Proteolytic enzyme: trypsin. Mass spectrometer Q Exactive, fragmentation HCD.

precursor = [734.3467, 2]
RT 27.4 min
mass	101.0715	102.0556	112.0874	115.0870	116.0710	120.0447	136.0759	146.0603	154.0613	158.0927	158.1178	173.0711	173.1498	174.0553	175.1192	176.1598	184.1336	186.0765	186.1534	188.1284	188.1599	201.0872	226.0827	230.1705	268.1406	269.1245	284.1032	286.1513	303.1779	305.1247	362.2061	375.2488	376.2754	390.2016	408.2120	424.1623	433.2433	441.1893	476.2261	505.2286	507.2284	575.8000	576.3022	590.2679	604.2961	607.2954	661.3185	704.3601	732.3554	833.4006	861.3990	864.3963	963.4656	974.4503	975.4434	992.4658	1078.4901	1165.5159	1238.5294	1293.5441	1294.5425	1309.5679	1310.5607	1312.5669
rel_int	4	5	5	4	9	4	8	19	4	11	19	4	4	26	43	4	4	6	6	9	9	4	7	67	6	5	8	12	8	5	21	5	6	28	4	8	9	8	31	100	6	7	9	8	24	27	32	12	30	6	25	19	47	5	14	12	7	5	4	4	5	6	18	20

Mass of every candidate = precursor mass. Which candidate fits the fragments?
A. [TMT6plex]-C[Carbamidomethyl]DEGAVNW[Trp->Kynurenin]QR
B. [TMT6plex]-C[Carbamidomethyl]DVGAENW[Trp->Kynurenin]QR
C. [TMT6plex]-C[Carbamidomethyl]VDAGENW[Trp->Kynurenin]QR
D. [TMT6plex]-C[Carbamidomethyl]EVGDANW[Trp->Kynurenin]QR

Answer: B ([TMT6plex]-C[Carbamidomethyl]DVGAENW[Trp->Kynurenin]QR).

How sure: 90%
Annotation:
101.07: Imm-Q
102.06: Imm-E
112.09: Imm-R-NH3
158.09: y1-NH3
175.12: y1
201.09: int AE
230.17: cleaved tag
286.15: y2-NH3
303.18: y2
305.12: int NW[Trp->Kynurenin]
362.21: a1
390.20: b1
476.23: y3-NH3
505.23: b2
576.30: a3
590.27: y4-NH3
604.30: b3
607.30: y4
661.32: b4
704.36: a5
732.36: b5
833.40: a6
861.40: b6
864.40: y7
963.47: y8
975.44: b7
1078.49: y9
1165.52: b8